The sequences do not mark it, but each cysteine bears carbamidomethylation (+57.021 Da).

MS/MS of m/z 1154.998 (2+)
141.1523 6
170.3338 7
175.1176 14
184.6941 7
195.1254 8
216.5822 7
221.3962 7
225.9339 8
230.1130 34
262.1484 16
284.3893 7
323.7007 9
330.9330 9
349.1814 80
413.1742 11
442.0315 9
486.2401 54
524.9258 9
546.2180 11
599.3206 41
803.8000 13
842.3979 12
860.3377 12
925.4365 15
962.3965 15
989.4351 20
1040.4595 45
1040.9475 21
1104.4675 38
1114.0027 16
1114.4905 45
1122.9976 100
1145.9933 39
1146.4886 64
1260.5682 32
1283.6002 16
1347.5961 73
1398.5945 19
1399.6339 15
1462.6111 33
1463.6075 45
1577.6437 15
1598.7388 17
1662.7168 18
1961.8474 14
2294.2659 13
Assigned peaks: 175.1176 -> y1 +R; 262.1484 -> y2 +S; 349.1814 -> y3 +S; 486.2401 -> y4 +H; 599.3206 -> y5 +L; 842.3979 -> y7 +NE; 989.4351 -> y8 +M[Oxidation]; 1104.4675 -> y9 +D; 1260.5682 -> y11 +GV; 1347.5961 -> y12 +S; 1462.6111 -> y13 +D; 1662.7168 -> y15 +SL; 1040.4595 -> y19^2+; 230.1130 -> b2 +TQ; 546.2180 -> b5 +SND; 962.3965 -> b9; 925.4365 -> y8-CH4SO; 1598.7388 -> y15-CH4SO; 413.1742 -> b4-H2O; 1122.9976 -> p-CH4SO^2+; 1145.9933 -> p-H2O^2+; 1146.4886 -> p-NH3^2+; 1463.6075 -> y13 13C
Putative IDs: {"TQSNDTSLDSGVDM[Oxidation]NELHSSR": "99%"}
Mods: oxidation on M14; Monoisotopic mass: 2307.9873 Da; Explained intensity: 74%; Order taken from the database: T1-Q2, S3-D5, S7-L8, G11-V12, N15-E16

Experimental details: Material from Homo sapiens was analysed. Proteins were cut into peptides with trypsin. The data were collected using HCD fragmentation.